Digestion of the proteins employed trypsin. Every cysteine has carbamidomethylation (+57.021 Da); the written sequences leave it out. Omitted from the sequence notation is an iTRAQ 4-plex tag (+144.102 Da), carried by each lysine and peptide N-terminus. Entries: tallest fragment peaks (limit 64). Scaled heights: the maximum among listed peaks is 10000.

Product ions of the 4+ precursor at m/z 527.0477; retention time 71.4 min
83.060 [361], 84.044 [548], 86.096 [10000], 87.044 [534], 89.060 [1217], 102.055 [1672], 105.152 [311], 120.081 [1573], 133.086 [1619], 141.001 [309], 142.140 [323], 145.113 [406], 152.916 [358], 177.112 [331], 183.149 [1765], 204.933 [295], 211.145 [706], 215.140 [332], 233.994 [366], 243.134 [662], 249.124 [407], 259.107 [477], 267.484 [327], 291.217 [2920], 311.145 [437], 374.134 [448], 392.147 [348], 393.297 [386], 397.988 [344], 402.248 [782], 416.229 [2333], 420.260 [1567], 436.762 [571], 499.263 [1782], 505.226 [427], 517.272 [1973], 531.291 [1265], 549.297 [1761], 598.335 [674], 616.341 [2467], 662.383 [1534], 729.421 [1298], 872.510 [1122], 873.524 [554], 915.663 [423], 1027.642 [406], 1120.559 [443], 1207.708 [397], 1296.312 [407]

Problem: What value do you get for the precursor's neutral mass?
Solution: 2104.162 Da = 4 × (m/z − 1.00728).

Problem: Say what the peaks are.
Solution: 291.217 = y1 +K, 420.260 = y2 +E, 549.297 = y3 +E, 662.383 = y4 +L, 872.510 = y6 +PL, 436.762 = y6 2+, 416.229 = b3 +VGD, 517.272 = b4 +T, 616.341 = b5 +V, 729.421 = b6 +I, 1120.559 = b9 +EFD, 402.248 = y2-H2O, 531.291 = y3-H2O, 499.263 = b4-H2O, 598.335 = b5-H2O, 183.149 = int. LP-CO, 211.145 = int. LP, 215.140 = int. IE-CO, 243.134 = int. IE, 374.134 = int. EFD-H2O, 392.147 = int. EFD, 505.226 = int. IEFD, 84.044 = immonium E-H2O, 86.096 = immonium L/I, 102.055 = immonium E, 120.081 = immonium F

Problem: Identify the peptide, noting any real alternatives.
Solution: VGDTVIEFDLPLLEEK
Confidence in the match: 99%
Other possibilities: -